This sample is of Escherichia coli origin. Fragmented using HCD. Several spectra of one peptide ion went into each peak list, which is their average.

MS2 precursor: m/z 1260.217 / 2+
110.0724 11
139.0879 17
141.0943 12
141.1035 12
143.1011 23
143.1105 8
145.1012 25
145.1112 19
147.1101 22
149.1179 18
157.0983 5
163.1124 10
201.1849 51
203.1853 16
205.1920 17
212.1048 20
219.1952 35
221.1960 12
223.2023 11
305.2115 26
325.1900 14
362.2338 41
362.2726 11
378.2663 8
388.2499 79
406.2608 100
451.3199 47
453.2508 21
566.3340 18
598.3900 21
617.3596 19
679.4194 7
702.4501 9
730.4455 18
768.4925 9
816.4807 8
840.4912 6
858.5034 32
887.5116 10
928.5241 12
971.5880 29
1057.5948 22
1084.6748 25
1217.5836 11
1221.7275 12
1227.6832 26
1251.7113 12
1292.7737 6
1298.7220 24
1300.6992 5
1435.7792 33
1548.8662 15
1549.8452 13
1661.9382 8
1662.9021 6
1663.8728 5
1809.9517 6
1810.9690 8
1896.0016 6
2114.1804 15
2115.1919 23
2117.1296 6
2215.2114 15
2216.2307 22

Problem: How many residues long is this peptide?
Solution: Residues: 17.

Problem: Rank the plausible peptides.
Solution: {"[iTRAQ8plex]-TPNIQIIHAGLEC[Carbamidomethyl]GLFK[iTRAQ8plex]": "99%"}

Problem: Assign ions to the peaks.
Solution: y1+ 451.32 | y2+ 598.39 | y4+ 768.49 | y5+ 928.52 | y8+ 1227.68 | y9+ 1298.72 | y10+ 1435.78 | y11+ 1548.87 | y12+ 1661.94 | y16+ 2114.18 | b1+ 406.26 | b3+ 617.36 | b4+ 730.45 | b5+ 858.50 | b6+ 971.59 | b7+ 1084.67 | b8+ 1221.73 | b9+ 1292.77 | b5-H2O+ 840.49 | a1+ 378.27 | a4+ 702.45 | parent-NH3++ 1251.71 | int. PN 212.10 | int. PNI 325.19 | int. PNIQ 453.25 | int. PNIQI 566.33 | int. PNIQII 679.42 | H immonium 110.07 | cleaved tag 305.21 | y11+ iso1 1549.85 | y16+ iso1 2115.19

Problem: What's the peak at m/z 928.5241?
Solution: The signal at m/z 928.5241 corresponds to y5+, namely the last 5 residues (CGLFK), charge 1+.

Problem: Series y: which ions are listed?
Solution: y1, y2, y4, y5, y8, y9, y10, y11, y12 and y16.

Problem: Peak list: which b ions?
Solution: b1, b3, b4, b5, b6, b7, b8 and b9.